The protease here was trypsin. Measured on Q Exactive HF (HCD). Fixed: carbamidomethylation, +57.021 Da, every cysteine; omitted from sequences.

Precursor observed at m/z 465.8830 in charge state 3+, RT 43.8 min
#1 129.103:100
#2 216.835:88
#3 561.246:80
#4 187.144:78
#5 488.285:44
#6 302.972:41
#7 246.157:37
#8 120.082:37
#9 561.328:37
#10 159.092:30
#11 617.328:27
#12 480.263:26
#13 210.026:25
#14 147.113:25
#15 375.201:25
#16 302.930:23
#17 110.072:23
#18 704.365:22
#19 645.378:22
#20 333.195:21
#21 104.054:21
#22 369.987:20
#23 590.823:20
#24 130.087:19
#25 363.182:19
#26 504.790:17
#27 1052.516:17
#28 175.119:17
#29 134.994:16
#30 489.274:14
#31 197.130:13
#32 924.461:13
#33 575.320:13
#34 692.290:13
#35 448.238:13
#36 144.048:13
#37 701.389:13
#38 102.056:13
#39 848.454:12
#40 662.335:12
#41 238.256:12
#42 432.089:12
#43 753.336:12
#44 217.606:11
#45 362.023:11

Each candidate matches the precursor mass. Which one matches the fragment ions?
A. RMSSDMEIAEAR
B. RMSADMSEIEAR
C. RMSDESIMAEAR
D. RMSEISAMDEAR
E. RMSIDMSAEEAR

B; RMSADMSEIEAR. Matched b and y ion counts: 3 for A, 8 for B, 3 for C, 4 for D and 3 for E.

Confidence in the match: 0.99
Fragment matches:
- 102.056: E immonium
- 104.054: M immonium
- 175.119: y1
- 246.157: y2
- 375.201: y3
- 488.285: y4
- 561.246: b5
- 617.328: y5
- 692.290: b6
- 704.365: y6